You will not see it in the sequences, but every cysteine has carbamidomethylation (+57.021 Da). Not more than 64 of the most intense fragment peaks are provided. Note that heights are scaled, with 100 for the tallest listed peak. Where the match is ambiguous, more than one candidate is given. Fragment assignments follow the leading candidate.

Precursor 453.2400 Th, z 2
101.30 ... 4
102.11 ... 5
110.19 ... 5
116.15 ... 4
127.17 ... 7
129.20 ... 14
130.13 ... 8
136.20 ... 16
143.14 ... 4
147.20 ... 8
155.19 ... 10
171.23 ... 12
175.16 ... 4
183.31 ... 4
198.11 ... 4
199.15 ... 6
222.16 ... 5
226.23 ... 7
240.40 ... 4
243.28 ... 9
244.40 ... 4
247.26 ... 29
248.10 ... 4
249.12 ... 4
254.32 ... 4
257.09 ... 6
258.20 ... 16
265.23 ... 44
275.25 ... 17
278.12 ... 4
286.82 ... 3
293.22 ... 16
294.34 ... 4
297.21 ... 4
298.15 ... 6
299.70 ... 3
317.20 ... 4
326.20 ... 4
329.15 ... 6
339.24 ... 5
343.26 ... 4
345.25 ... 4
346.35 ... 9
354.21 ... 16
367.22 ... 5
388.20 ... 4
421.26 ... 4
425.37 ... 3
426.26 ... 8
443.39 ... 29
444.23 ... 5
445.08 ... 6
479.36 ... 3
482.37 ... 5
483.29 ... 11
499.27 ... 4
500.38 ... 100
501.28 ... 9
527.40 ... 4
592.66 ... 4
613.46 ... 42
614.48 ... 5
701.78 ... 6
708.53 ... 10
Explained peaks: 147.20 y1, 275.25 y2, 346.35 y3, 443.39 y4, 500.38 y5, 613.46 y6, 293.22 b2, 129.20 y1-18, 258.20 y2-17, 425.37 y4-18, 426.26 y4-17, 482.37 y5-18, 483.29 y5-17, 388.20 b3-18, 102.11 a1, 265.23 a2, 136.20 imm. Y, 444.23 y4 13C, 501.28 y5 13C, 614.48 y6 13C
Rank 1: EYIGPAQK, 99%
Modifications: none
Molecular formula: C41H64N10O13
Error: +0.0 ppm
Intensity explained: 59%
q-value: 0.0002
Protein's organism: Deinococcus radiodurans
Observed mass: 904.465 Da
Residues whose order the peaks leave open: E1-Y2

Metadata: Proteolysis was carried out with trypsin. Spectra were acquired by HCD fragmentation. Low-resolution MS/MS; allow 0.5 m/z on fragment masses.